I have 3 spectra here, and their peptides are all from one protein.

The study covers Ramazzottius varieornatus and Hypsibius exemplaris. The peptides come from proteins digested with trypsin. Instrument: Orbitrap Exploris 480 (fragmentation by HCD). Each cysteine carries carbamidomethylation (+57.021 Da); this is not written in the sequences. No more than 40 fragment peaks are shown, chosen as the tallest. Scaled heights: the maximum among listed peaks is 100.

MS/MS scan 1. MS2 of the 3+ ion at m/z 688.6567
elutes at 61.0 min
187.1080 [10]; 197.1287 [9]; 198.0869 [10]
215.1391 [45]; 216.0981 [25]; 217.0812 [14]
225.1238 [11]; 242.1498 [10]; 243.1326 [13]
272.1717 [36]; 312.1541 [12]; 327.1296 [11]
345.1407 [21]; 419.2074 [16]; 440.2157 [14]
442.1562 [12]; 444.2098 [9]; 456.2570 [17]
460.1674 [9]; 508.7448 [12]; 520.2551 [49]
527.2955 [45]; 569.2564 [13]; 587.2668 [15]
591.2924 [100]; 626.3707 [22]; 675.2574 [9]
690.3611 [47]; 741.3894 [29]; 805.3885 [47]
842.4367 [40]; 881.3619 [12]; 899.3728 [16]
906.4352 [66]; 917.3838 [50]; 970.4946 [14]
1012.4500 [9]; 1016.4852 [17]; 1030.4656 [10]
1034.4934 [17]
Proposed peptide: ELSQEGTGDIQTDVATM[Oxidation]PR
Confidence: firm, 99%
Competing matches: none close
Ion assignments: internal SQ-18 198.09, a2 215.14, internal SQ 216.10, internal TD 217.08, b2-18 225.12, internal IQ 242.15, b2 243.13, y2 272.17, b3-18 312.15, internal SQE-18 327.13, internal SQE 345.14, y3 419.21, b4-18 440.22, internal QTDV 444.21, y4-64 456.26, y9-18^2 508.74, y4 520.26, y5-64 527.30, b5-18 569.26, b5 587.27, y5 591.29, y6 690.36, y7-64 741.39, y7 805.39, y8-64 842.44, b9-18 899.37, y8 906.44, b9 917.38, y9-64 970.49, b10-18 1012.45, y9-18 1016.49, b10 1030.47, y9 1034.49

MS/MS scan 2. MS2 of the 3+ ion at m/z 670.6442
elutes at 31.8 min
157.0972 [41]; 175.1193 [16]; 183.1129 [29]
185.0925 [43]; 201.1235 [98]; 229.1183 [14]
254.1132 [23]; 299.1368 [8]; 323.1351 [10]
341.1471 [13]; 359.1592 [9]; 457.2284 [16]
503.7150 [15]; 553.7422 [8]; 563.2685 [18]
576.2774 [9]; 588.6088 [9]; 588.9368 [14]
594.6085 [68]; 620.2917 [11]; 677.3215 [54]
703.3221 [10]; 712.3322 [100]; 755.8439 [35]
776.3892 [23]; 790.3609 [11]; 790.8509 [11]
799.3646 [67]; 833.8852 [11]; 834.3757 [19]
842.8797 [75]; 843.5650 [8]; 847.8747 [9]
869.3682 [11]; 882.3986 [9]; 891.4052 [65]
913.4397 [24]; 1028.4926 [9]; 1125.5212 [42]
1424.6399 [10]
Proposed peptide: EVPSSSPSNPDHVTSNAER
Confidence: firm, 99%
Competing matches: none close
Ion assignments: internal PS-28 157.10, y1 175.12, internal PS 185.09, a2 201.12, b2 229.12, internal PSN 299.14, internal PSSS 359.16, y8^2 457.23, y10^2 563.27, y5 576.28, y17^3 594.61, y11^2 620.29, y6 677.32, y13-18^2 703.32, y13^2 712.33, y14^2 755.84, y7 776.39, y15-18^2 790.36, y15-17^2 790.85, y15^2 799.36, y16^2 842.88, y17-18^2 882.40, y17^2 891.41, y10 1125.52

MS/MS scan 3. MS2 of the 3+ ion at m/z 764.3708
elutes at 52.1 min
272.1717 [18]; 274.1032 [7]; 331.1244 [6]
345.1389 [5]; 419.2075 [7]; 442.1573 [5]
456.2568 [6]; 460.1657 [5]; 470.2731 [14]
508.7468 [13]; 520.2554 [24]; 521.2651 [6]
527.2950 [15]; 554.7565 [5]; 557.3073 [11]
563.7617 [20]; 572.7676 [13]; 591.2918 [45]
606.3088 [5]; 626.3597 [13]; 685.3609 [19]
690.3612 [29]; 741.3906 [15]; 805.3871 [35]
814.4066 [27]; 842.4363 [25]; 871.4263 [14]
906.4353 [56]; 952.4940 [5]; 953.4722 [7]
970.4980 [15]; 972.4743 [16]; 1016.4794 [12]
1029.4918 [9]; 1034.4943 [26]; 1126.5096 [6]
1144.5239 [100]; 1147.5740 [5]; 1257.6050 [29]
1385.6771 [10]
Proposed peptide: ARELSQEGTGDIQTDVATM[Oxidation]PR
Confidence: firm, 99%
Competing matches: none close
Ion assignments: y2 272.17, internal TGD 274.10, internal GTGD 331.12, internal SQE 345.14, y3 419.21, y4-64 456.26, b4 470.27, y9-18^2 508.75, y4 520.26, y5-64 527.30, b5 557.31, b11-18^2 563.76, b11^2 572.77, y5 591.29, y6-64 626.36, b6 685.36, y6 690.36, y7-64 741.39, y7 805.39, b7 814.41, y8-64 842.44, b8 871.43, y8 906.44, y9-64 970.50, b9 972.47, y9-18 1016.48, b10 1029.49, y9 1034.49, b11-18 1126.51, b11 1144.52, y10 1147.57, b12 1257.61, b13 1385.68

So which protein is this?
Uncharacterized protein (RvY_14261-1, A0A1D1VUL1, Ramazzottius varieornatus).

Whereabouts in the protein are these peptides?
EVPSSSPSNPDHVTSNAER (82-100), ARELSQEGTGDIQTDVATMPR (112-132), ELSQEGTGDIQTDVATMPR (114-132).

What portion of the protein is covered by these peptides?
18% of the sequence (40 out of 226 residues).